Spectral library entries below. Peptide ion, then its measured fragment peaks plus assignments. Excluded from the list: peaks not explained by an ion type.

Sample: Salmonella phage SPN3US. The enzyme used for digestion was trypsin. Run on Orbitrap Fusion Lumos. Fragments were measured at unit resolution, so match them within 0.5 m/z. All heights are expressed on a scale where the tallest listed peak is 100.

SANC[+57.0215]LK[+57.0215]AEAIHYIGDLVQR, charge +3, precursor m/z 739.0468
110.12 <100> [H immonium]
131.16 <25> [a2+]
136.07 <47> [Y immonium]
158.08 <26> [y1-NH3+]
159.10 <30> [b2+]
175.21 <39> [y1+]
245.08 <19> [a3+]
273.09 <22> [b3+]
385.23 <20> [y3-NH3+]
515.35 <40> [y4+]
550.89 <59> [y9++]
626.65 <41> [b11++]
669.35 <20> [y6-H2O+]
687.46 <77> [y6+]
707.44 <26> [y12++]
742.87 <27> [y13++]
800.56 <70> [y7+]
835.52 <23> [y14++]
850.96 <19> [b15++]
892.20 <29> [y15++]
963.53 <90> [y8+]
1002.46 <33> [b9+]
1100.68 <25> [y9+]
1115.55 <23> [b10+]
Assignment confidence: 90%